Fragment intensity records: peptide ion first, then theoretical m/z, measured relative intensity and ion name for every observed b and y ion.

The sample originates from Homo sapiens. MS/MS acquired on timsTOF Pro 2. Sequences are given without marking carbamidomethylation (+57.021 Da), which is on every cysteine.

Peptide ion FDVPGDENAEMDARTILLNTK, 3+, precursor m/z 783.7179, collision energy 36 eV
[263.103,24] (b2)
[362.171,18] (b3)
[475.287,7] (y4)
[515.324,40] (y9²⁺)
[516.245,20] (b5)
[572.838,22] (y10²⁺)
[631.272,16] (b6)
[702.879,22] (y12²⁺)
[738.398,2] (y13²⁺)
[760.315,19] (b7)
[795.419,23] (y14²⁺)
[802.503,21] (y7)
[859.941,22] (y15²⁺)
[917.454,30] (y16²⁺)
[945.965,38] (y17²⁺)
[994.475,64] (b18²⁺)
[994.491,100] (y18²⁺)
[1029.641,11] (y9)
[1044.026,22] (y19²⁺)
[1101.539,12] (y20²⁺)

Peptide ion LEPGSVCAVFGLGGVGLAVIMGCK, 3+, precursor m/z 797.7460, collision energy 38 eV
[243.134,34] (b2)
[307.143,35] (y2)
[354.183,38] (y6²⁺)
[364.165,49] (y3)
[389.701,47] (y7²⁺)
[397.208,42] (b4)
[446.243,35] (y8²⁺)
[474.754,43] (y9²⁺)
[484.240,31] (b5)
[495.205,58] (y4)
[524.288,59] (y10²⁺)
[552.799,75] (y11²⁺)
[581.310,57] (y12²⁺)
[583.309,53] (b6)
[608.289,34] (y5)
[666.362,36] (y14²⁺)
[707.358,68] (y6)
[739.897,35] (y15²⁺)
[743.339,43] (b7)
[778.395,92] (y7)
[789.431,47] (y16²⁺)
[814.376,38] (b8)
[891.479,53] (y8)
[904.965,43] (y18²⁺)
[913.445,39] (b9)
[948.501,100] (y9)
[1047.569,57] (y10)
[1060.513,30] (b10)
[1075.052,4] (y22²⁺)
[1104.590,42] (y11)
[1117.535,26] (b11)
[1161.612,51] (y12)
[1230.619,17] (b12)
[1287.640,19] (b13)
[1331.717,9] (y14)
[1344.662,11] (b14)
[1443.730,10] (b15)
[1500.752,23] (b16)
[1613.836,9] (b17)

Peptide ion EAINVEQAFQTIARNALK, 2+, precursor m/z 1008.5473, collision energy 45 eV
[314.171,100] (b3)
[601.378,81] (y5)
[656.325,69] (b6)
[672.415,66] (y6)
[784.384,32] (b7)
[855.421,47] (b8)
[886.547,62] (y8)
[1002.489,17] (b9)
[1014.605,49] (y9)
[1161.674,79] (y10)
[1360.770,8] (y12)

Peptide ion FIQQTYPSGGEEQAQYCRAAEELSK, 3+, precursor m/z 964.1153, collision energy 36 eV
[261.160,32] (b2)
[389.218,35] (b3)
[517.277,30] (b4)
[532.264,44] (y9²⁺)
[605.314,19] (y5)
[613.795,46] (y10²⁺)
[618.325,29] (b5)
[747.388,32] (y7)
[781.388,44] (b6)
[878.441,4] (b7)
[965.473,41] (b8)
[1055.479,100] (y19²⁺)
[1137.011,72] (y20²⁺)
[1187.534,43] (y21²⁺)
[1208.037,35] (b21²⁺)
[1251.564,20] (y22²⁺)
[1272.558,33] (b22²⁺)
[1315.593,22] (y23²⁺)
[1372.616,45] (b24²⁺)

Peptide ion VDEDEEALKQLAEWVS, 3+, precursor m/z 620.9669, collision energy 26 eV
[344.145,71] (b3)
[391.198,68] (y3)
[515.240,6] (b9²⁺)
[520.240,35] (y4)
[579.270,78] (b10²⁺)
[588.215,57] (b5)
[591.277,59] (y5)
[635.812,85] (b11²⁺)
[671.330,85] (b12²⁺)
[717.257,54] (b6)
[735.852,59] (b13²⁺)
[788.294,47] (b7)
[828.891,100] (b14²⁺)
[832.420,36] (y7)
[901.379,44] (b8)
[1157.532,14] (b10)
[1270.616,74] (b11)
[1470.696,34] (b13)

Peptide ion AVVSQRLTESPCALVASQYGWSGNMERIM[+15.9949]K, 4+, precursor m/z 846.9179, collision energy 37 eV
[270.181,10] (b3)
[357.213,21] (b4)
[485.272,29] (b5)
[492.777,42] (b9²⁺)
[536.293,59] (b10²⁺)
[541.260,28] (y9²⁺)
[634.300,25] (y10²⁺)
[641.373,25] (b6)
[662.810,63] (y11²⁺)
[664.835,35] (b12²⁺)
[700.354,33] (b13²⁺)
[744.342,46] (y12²⁺)
[754.457,43] (b7)
[756.896,100] (b14²⁺)
[841.948,31] (b16²⁺)
[851.887,19] (y14²⁺)
[855.505,26] (b8)
[887.406,45] (y15²⁺)
[936.940,45] (y16²⁺)
[937.459,17] (y7)
[984.547,36] (b9)
[993.482,37] (y17²⁺)
[994.481,36] (y8)
[1029.001,34] (y18²⁺)
[1059.536,51] (b20²⁺)
[1071.579,38] (b10)
[1081.513,18] (y9)
[1109.016,40] (y19²⁺)
[1157.542,30] (y20²⁺)
[1201.058,24] (y21²⁺)
[1281.624,25] (b24²⁺)
[1324.614,20] (y11)
[1328.663,29] (b12)
[1512.784,7] (b14)

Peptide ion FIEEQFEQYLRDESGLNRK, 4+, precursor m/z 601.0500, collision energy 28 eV
[261.160,39] (b2)
[337.701,23] (y6²⁺)
[390.202,21] (b3)
[402.222,42] (y7²⁺)
[417.257,15] (y3)
[459.736,17] (y8²⁺)
[519.245,18] (b4)
[530.341,19] (y4)
[537.786,36] (y9²⁺)
[587.362,25] (y5)
[594.328,91] (y10²⁺)
[647.304,27] (b5)
[674.394,51] (y6)
[675.860,100] (y11²⁺)
[739.889,24] (y12²⁺)
[794.372,26] (b6)
[803.437,15] (y7)
[804.410,68] (y13²⁺)
[877.945,84] (y14²⁺)
[918.464,12] (y8)
[923.415,19] (b7)
[936.426,5] (b15²⁺)
[941.974,39] (y15²⁺)
[1006.495,27] (y16²⁺)
[1071.016,14] (y17²⁺)